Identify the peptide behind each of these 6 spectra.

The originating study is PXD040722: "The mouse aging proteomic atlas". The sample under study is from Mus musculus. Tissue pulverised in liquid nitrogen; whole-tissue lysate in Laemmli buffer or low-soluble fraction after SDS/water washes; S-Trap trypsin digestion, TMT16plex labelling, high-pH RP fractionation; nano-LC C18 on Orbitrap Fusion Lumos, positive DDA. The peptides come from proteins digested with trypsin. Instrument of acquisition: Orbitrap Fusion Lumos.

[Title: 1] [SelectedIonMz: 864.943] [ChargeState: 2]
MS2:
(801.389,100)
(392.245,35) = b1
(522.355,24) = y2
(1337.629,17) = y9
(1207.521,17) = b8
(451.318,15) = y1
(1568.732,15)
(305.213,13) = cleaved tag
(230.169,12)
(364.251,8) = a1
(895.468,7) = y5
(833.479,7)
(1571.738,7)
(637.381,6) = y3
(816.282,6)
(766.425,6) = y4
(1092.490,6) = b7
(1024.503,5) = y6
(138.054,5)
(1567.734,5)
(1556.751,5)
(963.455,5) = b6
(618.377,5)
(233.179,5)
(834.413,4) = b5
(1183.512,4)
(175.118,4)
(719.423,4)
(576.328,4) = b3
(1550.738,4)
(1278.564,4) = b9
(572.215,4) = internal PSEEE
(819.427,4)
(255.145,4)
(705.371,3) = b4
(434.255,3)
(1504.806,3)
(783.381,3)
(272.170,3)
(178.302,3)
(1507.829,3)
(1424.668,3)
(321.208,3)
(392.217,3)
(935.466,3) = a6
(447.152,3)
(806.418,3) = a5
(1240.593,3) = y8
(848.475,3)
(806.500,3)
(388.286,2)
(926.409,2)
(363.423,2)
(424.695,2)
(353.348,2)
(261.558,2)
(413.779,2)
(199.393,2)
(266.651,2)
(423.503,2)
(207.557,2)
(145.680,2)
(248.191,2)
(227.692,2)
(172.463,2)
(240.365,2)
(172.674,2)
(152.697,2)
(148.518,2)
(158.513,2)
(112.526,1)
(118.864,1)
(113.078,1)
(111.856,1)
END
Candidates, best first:
1. (tmtpro)-SPSEEEEDAK(tmtpro) (confidence 99%)

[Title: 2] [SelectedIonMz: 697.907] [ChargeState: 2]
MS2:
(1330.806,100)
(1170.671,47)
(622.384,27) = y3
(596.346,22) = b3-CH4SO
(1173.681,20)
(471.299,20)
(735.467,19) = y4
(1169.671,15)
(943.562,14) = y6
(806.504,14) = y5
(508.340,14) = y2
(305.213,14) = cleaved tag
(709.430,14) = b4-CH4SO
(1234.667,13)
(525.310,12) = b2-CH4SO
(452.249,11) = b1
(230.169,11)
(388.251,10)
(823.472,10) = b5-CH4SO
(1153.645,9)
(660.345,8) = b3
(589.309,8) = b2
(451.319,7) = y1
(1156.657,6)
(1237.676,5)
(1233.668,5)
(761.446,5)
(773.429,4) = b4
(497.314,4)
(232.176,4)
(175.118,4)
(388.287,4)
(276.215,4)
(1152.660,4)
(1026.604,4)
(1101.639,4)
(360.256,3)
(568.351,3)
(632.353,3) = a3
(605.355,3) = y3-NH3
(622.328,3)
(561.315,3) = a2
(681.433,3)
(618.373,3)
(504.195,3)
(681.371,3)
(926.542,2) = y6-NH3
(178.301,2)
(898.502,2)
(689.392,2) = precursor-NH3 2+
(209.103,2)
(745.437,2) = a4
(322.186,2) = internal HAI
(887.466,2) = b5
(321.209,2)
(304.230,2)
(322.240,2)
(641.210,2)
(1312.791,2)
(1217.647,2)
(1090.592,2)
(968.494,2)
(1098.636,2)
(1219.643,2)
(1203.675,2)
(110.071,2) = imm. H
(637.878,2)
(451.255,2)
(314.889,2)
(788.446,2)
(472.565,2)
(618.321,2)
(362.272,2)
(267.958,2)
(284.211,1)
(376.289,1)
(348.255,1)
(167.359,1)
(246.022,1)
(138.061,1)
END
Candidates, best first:
1. (tmtpro)-M(ox)HAINGK(tmtpro) (confidence 99%)

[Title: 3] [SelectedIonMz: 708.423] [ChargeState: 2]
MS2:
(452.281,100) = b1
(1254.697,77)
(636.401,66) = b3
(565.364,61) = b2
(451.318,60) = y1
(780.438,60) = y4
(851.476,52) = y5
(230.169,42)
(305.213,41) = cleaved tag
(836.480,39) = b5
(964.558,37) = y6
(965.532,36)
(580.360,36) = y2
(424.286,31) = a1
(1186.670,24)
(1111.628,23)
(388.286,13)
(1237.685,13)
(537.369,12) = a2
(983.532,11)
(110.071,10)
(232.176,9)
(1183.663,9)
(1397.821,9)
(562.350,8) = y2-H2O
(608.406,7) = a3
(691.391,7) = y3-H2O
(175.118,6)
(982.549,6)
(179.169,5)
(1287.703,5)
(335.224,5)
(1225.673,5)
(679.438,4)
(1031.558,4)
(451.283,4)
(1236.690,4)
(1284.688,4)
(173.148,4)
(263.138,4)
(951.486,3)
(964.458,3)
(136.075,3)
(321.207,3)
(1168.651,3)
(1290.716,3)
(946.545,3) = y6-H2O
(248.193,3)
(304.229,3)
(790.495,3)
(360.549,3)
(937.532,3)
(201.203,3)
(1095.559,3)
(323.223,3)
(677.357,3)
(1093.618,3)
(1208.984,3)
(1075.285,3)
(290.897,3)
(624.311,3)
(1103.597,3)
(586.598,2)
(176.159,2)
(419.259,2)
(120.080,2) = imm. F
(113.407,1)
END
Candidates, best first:
1. (tmtpro)-FLAAEEK(tmtpro) (confidence 95%)

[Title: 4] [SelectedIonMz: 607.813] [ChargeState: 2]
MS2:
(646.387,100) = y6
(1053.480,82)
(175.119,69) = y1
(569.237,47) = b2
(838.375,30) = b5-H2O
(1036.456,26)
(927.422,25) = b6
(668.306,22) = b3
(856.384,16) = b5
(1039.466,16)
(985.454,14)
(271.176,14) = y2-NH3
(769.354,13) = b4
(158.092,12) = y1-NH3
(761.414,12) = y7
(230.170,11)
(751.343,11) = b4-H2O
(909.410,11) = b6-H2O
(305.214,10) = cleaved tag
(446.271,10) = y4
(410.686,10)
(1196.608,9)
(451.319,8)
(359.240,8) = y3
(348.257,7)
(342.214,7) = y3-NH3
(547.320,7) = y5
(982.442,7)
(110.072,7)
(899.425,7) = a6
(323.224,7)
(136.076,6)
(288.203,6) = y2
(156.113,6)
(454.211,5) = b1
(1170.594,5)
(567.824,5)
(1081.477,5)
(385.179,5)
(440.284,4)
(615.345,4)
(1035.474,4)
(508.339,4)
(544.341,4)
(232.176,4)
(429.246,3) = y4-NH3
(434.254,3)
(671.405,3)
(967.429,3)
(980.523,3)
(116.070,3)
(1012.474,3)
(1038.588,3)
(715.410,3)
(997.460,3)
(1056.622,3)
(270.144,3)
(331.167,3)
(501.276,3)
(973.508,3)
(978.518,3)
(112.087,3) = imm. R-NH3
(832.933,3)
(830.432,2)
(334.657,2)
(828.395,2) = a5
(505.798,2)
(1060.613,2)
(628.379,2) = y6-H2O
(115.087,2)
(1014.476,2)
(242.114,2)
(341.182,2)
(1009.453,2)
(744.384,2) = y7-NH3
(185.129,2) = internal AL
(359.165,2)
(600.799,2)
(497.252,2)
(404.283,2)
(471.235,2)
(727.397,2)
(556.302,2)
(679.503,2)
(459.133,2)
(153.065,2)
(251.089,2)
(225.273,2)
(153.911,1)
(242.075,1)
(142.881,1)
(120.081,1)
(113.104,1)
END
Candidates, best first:
1. [+304.2071]-C[+45.9877]DVTSALR (confidence 90%)

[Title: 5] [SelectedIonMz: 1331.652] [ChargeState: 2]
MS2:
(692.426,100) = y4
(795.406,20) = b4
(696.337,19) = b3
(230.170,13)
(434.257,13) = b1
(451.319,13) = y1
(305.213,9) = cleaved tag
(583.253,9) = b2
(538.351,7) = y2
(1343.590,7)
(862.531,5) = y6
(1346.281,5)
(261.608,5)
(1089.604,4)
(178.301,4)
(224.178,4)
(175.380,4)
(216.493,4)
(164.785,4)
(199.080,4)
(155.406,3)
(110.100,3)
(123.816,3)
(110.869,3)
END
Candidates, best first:
1. [+304.2071]-EC[+45.9877]LVSSSGNDNTENGLPGSK[+304.2071] (confidence 90%)

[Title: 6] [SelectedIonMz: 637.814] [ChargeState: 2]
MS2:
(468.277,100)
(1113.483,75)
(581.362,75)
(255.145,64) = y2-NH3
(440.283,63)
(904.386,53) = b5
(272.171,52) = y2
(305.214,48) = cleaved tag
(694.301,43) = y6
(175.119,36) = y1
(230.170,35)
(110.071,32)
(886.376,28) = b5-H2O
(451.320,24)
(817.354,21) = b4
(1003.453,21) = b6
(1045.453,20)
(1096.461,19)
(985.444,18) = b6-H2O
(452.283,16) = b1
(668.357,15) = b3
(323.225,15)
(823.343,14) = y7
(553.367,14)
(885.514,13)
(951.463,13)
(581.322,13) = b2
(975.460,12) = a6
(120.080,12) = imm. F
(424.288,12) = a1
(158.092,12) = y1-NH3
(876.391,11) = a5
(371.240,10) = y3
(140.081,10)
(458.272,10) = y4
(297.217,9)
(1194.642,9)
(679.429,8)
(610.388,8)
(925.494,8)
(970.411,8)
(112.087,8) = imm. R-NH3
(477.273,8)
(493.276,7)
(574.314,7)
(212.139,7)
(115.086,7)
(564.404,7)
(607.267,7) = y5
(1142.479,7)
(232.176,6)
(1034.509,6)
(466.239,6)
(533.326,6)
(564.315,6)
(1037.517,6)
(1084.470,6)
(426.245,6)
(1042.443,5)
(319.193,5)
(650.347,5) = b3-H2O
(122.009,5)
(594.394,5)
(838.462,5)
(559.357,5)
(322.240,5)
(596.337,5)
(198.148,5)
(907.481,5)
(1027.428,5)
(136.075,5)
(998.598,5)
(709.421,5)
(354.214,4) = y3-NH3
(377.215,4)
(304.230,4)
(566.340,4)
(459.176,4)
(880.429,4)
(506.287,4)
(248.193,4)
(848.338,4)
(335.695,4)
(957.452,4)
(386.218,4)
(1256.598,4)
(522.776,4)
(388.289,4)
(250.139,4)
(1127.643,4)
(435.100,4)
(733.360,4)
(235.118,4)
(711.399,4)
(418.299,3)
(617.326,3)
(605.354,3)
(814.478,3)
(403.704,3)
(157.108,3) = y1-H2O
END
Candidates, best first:
1. [+304.2071]-FESC[+45.9877]SVPR (confidence 90%)